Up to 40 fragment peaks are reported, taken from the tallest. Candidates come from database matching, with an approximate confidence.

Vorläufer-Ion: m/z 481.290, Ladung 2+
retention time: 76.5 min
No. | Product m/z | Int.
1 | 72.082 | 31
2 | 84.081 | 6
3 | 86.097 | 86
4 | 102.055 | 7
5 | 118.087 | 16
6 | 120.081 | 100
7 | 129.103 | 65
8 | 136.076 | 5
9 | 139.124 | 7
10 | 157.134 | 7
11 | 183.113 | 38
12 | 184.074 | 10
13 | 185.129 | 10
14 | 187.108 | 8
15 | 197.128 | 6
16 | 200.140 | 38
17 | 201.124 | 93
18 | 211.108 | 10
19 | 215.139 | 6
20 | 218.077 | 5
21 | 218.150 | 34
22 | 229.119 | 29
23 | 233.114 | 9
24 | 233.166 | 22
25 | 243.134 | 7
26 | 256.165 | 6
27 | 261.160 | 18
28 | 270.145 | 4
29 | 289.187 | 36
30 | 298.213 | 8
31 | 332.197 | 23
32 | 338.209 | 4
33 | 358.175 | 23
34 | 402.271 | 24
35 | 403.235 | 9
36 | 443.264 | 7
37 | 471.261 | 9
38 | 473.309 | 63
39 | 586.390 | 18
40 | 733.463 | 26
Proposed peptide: EVFLAIAKA
Posterior probability: 0.99
Close rivals: none close
Molecular formula: C46H76N10O12
Monoisotopic mass: 960.5644 Da
Cleavages seen: 6 of 8
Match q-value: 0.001
Neutral mass: 960.565 Da
Stretches of unproven order: E1-V2, K8-A9
Peak annotations: 72.082 (imm(V)); 84.081 (imm(K-NH3)); 86.097 (imm(L/I)); 102.055 (a1); 120.081 (imm(F)); 157.134 (internal-LA-CO); 185.129 (internal-LA); 200.140 (y2-H2O); 201.124 (a2); 211.108 (b2-H2O); 218.150 (y2); 229.119 (b2); 233.166 (internal-FL-CO); 256.165 (internal-AIA); 261.160 (internal-FL); 289.187 (y3); 298.213 (internal-LAI); 332.197 (internal-FLA); 358.175 (b3-H2O); 402.271 (y4); 471.261 (b4-H2O); 473.309 (y5); 586.390 (y6); 733.463 (y7)

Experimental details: The analysed material came from Homo sapiens. Sample conditions: extract: MHC class I immunoprecipitated peptides. Protease digestion: not performed. Instrument for these spectra: orbitrap.